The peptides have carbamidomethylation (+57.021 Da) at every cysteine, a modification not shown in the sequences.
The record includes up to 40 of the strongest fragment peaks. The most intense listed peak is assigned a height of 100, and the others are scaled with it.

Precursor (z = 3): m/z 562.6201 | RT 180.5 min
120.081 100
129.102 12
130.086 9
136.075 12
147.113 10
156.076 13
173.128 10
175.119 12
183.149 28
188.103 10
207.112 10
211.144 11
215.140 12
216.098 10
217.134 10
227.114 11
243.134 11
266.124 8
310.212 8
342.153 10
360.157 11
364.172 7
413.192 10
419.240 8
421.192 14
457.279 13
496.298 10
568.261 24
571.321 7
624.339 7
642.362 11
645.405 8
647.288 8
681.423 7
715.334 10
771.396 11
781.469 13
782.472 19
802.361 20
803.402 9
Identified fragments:
| m/z | ion |
|---|---|
| 120.081 | immonium F |
| 183.149 | int. PI-CO |
| 568.261 | y5 |
| 802.361 | y7 |
| 421.192 | y4 |
| 156.076 | y1 |
| 457.279 | b4 |
| 215.140 | int. EL-CO |
| 243.134 | int. EL |
| 642.362 | b6 |
| 211.144 | int. PI |
| 771.396 | b7 |
| 227.114 | y2 |
| 413.192 | int. FGHA |
| 217.134 | a2 |
| 342.153 | int. FGH |
| 715.334 | y6 |
| 266.124 | int. GHA |
| 310.212 | int. PIV |
| 571.321 | b5 |
| 364.172 | y3 |
Match: FPIVNAELSFFGHAH - firm, 99%
PTMs: none | Intensity explained: 64% | Bond coverage: 11 of 14 | Species: Homo sapiens | Measured neutral mass: 1684.838 Da

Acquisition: The material is from Homo sapiens. Sample conditions: strain: OVISE; material: cultured cells; genotype: ARID1A mutant with tet-inducible wild-type ARID1A; treatment: vehicle (DMSO); time: 96 h; medium: RPMI 1640 with 10% fetal calf serum. Acquired with HCD fragmentation.